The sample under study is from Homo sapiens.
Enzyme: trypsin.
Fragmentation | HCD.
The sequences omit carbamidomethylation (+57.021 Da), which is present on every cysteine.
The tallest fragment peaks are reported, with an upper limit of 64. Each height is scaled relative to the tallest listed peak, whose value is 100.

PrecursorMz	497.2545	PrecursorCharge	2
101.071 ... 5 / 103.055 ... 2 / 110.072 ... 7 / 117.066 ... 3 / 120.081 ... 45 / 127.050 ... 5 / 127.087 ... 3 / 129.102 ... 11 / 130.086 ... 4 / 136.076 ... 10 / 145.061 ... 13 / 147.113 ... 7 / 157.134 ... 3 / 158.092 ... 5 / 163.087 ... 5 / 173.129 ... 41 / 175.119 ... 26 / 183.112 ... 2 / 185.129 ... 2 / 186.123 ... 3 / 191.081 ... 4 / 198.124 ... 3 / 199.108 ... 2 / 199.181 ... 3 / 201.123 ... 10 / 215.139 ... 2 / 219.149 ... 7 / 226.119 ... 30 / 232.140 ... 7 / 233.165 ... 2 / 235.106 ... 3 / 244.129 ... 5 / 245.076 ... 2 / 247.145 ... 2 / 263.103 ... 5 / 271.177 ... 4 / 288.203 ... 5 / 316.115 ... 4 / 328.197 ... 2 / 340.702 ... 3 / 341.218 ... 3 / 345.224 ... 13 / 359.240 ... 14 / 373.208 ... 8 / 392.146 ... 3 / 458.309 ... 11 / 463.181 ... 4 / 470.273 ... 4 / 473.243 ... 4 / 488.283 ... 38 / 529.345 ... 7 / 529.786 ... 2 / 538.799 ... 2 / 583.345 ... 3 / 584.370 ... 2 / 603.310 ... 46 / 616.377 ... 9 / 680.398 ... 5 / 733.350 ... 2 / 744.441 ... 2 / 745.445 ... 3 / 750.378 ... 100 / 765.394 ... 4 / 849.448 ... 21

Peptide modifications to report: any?
Reportable modification: yes; carbamylation on the N-terminus.

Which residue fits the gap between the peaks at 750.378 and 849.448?
Delta = 99.070; match: valine (V) (residue mass 99.068).

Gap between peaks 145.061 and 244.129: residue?
Gap: 99.068 | Match: valine (V) | Residue mass: 99.068

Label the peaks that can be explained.
| m/z | ion |
|---|---|
| 117.066 | a1 |
| 120.081 | immonium F |
| 145.061 | b1 |
| 157.134 | AI-CO internal |
| 158.092 | y1-NH3 |
| 175.119 | y1 |
| 185.129 | AI internal |
| 219.149 | VF-CO internal |
| 226.119 | b2-H2O |
| 235.106 | FD-CO internal |
| 244.129 | b2 |
| 245.076 | DE internal |
| 247.145 | VF internal |
| 263.103 | FD internal |
| 271.177 | y2-NH3 |
| 288.203 | y2 |
| 316.115 | DEA internal |
| 359.240 | y3 |
| 392.146 | FDE internal |
| 463.181 | FDEA internal |
| 470.273 | y4-H2O |
| 488.283 | y4 |
| 603.310 | y5 |
| 733.350 | y6-NH3 |
| 750.378 | y6 |
| 849.448 | y7 |

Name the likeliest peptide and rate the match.
[+43.0058]-TVFDEAIR
Assignment confidence: 99%

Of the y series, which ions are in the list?
y1, y2, y3, y4, y5, y6 and y7.